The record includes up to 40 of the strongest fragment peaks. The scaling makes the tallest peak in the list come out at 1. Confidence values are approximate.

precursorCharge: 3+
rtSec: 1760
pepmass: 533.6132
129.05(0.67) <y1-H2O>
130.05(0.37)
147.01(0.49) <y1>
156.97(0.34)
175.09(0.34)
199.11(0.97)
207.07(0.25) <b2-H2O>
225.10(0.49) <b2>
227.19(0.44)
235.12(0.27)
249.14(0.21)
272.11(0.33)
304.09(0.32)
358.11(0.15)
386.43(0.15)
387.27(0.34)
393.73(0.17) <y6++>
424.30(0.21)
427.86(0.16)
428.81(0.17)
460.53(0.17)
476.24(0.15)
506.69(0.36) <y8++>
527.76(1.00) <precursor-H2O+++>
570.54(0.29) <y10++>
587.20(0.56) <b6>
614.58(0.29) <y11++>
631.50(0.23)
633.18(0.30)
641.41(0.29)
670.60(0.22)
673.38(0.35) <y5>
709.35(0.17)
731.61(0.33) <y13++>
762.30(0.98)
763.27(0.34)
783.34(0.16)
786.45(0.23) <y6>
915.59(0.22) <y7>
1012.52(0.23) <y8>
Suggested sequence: HSFSAGPELLRQEK (confidence 99%)
Mods: none; Elemental formula: C70H111N21O22; Calculated monoisotopic mass: 1597.8213 Da; Precursor mass error: -2.2 ppm; Explained intensity: 43%; Bond coverage: 9 of 13; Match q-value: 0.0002; Taxon: Mus musculus; Order not shown by the fragments: A5-G6, L10-E13

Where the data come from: The sample is from Mus musculus. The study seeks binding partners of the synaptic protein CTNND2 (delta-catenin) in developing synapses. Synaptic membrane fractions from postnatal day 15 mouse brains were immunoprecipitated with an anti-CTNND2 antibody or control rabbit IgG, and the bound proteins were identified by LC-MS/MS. Conditions of this sample: strain: Swiss; material: brain synaptic membrane fraction; time: postnatal day 15. Enzymatic digestion was performed using trypsin. The spectra come from Orbitrap Fusion, and fragmentation was by HCD. The fragment scans are low resolution (about ±0.5 m/z).